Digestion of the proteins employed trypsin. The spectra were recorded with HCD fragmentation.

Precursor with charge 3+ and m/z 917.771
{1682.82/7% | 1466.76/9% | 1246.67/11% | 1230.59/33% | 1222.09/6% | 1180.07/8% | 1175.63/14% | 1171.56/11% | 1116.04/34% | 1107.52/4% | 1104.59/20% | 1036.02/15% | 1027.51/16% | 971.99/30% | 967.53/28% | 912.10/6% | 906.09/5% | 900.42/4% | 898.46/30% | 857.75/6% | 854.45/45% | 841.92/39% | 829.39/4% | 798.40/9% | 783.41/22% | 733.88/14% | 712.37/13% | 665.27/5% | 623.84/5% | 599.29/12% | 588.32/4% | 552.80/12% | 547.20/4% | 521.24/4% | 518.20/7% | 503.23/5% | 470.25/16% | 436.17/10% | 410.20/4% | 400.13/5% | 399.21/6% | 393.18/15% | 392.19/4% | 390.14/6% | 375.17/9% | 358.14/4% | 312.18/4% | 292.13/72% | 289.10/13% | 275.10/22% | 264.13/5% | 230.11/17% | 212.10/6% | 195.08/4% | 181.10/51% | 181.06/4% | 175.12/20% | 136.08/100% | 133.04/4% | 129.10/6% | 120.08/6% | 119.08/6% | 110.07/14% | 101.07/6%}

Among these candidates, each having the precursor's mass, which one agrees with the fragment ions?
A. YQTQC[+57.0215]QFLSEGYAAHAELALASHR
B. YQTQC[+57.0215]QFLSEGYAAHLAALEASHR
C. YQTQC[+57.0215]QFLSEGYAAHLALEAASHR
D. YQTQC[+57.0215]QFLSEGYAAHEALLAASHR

B fits best.

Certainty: 0.99
Interpreted peaks: y1 +R = 175.12 | y2 +H = 312.18 | y3 +S = 399.21 | y4 +A = 470.25 | y5 +E = 599.29 | y6 +L = 712.37 | y7 +A = 783.41 | y8 +A = 854.45 | y9 +L = 967.53 | y10 +H = 1104.59 | y10(2+) = 552.80 | y11 +A = 1175.63 | y11(2+) = 588.32 | y12 +A = 1246.67 | y12(2+) = 623.84 | y14 +GY = 1466.76 | y14(2+) = 733.88 | y15(2+) +E = 798.40 | y16 +S = 1682.82 | y16(2+) = 841.92 | y17(2+) +L = 898.46 | y18(2+) +F = 971.99 | y19(2+) +Q = 1036.02 | y20(2+) +C[+57.0215] = 1116.04 | y21(2+) +Q = 1180.07 | y22(2+) +T = 1230.59 | b2 +YQ = 292.13 | b3 +T = 393.18 | b4 +Q = 521.24 | y19-NH3(2+) = 1027.51 | y20-NH3(2+) = 1107.52 | y21-NH3(2+) = 1171.56 | y22-NH3(2+) = 1222.09 | b2-NH3 = 275.10 | b3-H2O = 375.17 | b4-H2O = 503.23 | a2 = 264.13 | parent-NH3(3+) = 912.10 | int. QT-H2O = 212.10 | int. QT = 230.11 | int. QC[+57.0215] = 289.10 | int. TQC[+57.0215] = 390.14 | int. C[+57.0215]QF = 436.17 | int. QTQC[+57.0215] = 518.20 | immonium Q = 101.07 | immonium H = 110.07 | immonium F = 120.08 | immonium C(cam) = 133.04 | immonium Y = 136.08